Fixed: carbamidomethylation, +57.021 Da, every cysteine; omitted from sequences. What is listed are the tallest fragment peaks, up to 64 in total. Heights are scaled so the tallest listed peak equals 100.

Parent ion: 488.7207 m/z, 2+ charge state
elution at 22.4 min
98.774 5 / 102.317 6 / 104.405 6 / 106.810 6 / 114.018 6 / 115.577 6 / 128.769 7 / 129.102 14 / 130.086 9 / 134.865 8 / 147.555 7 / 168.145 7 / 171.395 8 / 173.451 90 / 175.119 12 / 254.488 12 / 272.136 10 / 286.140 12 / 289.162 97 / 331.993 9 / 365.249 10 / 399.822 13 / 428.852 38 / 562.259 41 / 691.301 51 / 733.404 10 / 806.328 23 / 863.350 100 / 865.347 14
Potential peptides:
  IGDEGTDNR: 99%
Modified residues: none; Error: +1.1 ppm; Intensity explained: 54%; Organism: Fusobacterium nucleatum; Observed mass: 975.427 Da; Order taken from the database: G5-D7
Marked peaks:
| m/z | ion |
|---|---|
| 175.12 | y1 |
| 272.14 | y2-NH3 |
| 286.14 | b3 |
| 289.16 | y2 |
| 562.26 | y5 |
| 691.30 | y6 |
| 806.33 | y7 |
| 863.35 | y8 |

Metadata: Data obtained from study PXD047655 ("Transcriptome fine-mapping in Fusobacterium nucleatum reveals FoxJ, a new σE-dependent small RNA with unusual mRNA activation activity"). This one is from Fusobacterium nucleatum subsp. nucleatum ATCC 23726. Experimental condition: strain: ATCC 23726; material: cells; genome: NZ_CP028109.1. The protein sample was treated with trypsin for digestion. Instrument: Orbitrap Fusion; fragmentation: HCD.